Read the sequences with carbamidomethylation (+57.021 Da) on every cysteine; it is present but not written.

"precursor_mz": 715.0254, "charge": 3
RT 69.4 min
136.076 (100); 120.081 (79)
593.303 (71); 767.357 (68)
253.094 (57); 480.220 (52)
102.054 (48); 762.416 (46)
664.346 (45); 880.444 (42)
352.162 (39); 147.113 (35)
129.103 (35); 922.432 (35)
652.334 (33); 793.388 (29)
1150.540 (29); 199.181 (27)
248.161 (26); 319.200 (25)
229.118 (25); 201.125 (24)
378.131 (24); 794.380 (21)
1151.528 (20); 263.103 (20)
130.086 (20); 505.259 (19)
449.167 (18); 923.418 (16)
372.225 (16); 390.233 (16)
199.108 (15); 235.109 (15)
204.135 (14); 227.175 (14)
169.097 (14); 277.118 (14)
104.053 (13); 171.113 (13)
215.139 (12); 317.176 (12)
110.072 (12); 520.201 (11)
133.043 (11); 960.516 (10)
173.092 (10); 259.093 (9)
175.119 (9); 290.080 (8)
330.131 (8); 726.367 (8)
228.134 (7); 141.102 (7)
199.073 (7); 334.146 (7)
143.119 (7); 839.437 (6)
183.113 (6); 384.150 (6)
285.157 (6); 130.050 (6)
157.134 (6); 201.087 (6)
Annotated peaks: 120.081 immonium F | 593.303 b(5) | 767.357 y(7) | 253.094 b(2) | 480.220 b(4) | 102.054 immonium E | 664.346 b(6) | 880.444 y(8) | 352.162 b(3) | 147.113 y(1) | 129.103 y(1)-H2O | 922.432 b(8) | 652.334 y(6) | 793.388 b(7) | 1150.540 b(10) | 199.181 LI-CO internal | 248.161 y(2) | 319.200 y(3) | 229.118 LD internal | 201.125 LD-CO internal | 378.131 DFD internal | 263.103 DF internal | 130.086 y(1)-NH3 | 505.259 y(5) | 449.167 DFDA internal | 372.225 y(4)-H2O | 390.233 y(4) | 235.109 DF-CO internal | 227.175 LI internal | 110.072 immonium H | 173.092 AT internal | 259.093 EE internal | 330.131 AEE internal | 228.134 VQ internal | 334.146 b(3)-H2O | 201.087 AE internal
Best hit: DHVQLAEELDLIDFDAATK
Estimated confidence: 99%
Modifications: none | Elemental formula: C94H147N23O34 | Calculated monoisotopic mass: 2142.0481 Da | Error: +2.9 ppm | Bond coverage: 16 of 18 | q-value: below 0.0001 | Stretches of unproven order: D1-H2, L9-D10

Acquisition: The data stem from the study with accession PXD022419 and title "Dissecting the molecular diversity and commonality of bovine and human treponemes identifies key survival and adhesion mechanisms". Sample details: material: cell pellet. Proteolysis was carried out with trypsin. MS instrument: Q Exactive.